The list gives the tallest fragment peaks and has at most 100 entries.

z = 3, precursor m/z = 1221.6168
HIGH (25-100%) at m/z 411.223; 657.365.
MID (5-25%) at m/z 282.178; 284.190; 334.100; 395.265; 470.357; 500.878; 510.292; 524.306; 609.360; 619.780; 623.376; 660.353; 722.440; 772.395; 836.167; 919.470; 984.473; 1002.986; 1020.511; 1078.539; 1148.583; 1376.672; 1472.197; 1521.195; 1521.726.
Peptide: IPLAEVVSGTEFTEADAESVLKDIQTFDPTGVGAR (90%)
Modified residues: none
Formula: C161H256N40O57
Calculated mass: 3661.8363 Da
Precursor error: -2.1 ppm
Share of listed intensity explained: 68%
Bonds covered: 10 of 34
Protein's organism: Nitrospira moscoviensis
Precursor neutral mass: 3661.829 Da
Peaks accounted for: 395.265: b4 | 411.223: int. PLAE | 510.292: int. PLAEV | 524.306: b5 | 609.360: int. PLAEVV | 623.376: b6 | 657.365: y7 | 722.440: b7 | 772.395: y8 | 919.470: y9 | 1020.511: y10 | 1148.583: y11 | 1376.672: y13

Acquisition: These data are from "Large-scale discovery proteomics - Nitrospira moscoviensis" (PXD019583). The biological source of the sample is Nitrospira moscoviensis. Conditions of this sample: run type: fraction series; strain: M-1; genome: NZ_CP011801.1; material: cells; medium: NOB mineral salts medium with nitrite; setting: membrane bioreactor, steady state; extract: soluble protein fraction, high pH reversed-phase fractionated; fraction: high pH fraction 7. The proteins were cleaved with trypsin. The measurements were made on Q Exactive.